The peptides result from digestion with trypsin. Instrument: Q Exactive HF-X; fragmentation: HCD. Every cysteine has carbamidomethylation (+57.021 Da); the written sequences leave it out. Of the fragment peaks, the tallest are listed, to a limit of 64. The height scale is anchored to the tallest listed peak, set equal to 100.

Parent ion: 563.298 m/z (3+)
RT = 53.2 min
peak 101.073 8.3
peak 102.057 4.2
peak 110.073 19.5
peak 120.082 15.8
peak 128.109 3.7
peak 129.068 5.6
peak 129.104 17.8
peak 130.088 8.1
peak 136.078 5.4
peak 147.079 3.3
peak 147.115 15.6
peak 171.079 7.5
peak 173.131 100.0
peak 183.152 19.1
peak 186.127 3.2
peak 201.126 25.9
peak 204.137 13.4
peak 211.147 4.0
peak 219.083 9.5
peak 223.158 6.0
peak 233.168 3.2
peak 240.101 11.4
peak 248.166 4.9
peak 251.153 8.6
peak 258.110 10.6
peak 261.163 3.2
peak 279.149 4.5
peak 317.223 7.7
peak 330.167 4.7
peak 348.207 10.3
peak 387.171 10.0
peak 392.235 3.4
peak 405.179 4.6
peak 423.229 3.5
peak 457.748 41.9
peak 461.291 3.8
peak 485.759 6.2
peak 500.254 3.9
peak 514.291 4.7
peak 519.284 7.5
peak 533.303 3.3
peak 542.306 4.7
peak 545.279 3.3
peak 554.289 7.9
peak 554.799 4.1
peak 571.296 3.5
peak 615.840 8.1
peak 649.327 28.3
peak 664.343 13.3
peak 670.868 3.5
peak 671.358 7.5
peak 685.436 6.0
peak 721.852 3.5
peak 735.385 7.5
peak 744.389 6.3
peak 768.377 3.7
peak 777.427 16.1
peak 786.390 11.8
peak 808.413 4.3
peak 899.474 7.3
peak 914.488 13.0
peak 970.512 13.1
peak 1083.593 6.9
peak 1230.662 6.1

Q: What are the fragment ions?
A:
147.115: y1
423.229: y3
649.327: y5
786.390: y6
899.474: y7
970.512: y8
485.759: y8²⁺
1083.593: y9
542.306: y9²⁺
1230.662: y10
615.840: y10²⁺
744.389: y12²⁺
201.126: b2
330.167: b3
129.104: y1-H2O
130.088: y1-NH3
768.377: y6-H2O
670.868: y11-H2O²⁺
671.358: y11-NH3²⁺
735.385: y12-H2O²⁺
173.131: a2
223.158: internal LH-CO
233.168: internal FL-CO
240.101: internal EQ-H2O
251.153: internal LH
258.110: internal EQ
261.163: internal FL
348.207: internal LHP
387.171: internal EQF-H2O
405.179: internal EQF
101.073: imm(Q)
102.057: imm(E)
110.073: imm(H)
120.082: imm(F)

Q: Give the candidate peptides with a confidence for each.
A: TVEQFLALHPEFEK, probable, 90%

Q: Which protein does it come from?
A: 16S rRNA (cytosine(967)-C(5))-methyltransferase (rsmB, A0AAW9JV06, Carnobacterium maltaromaticum), residues 410 to 423.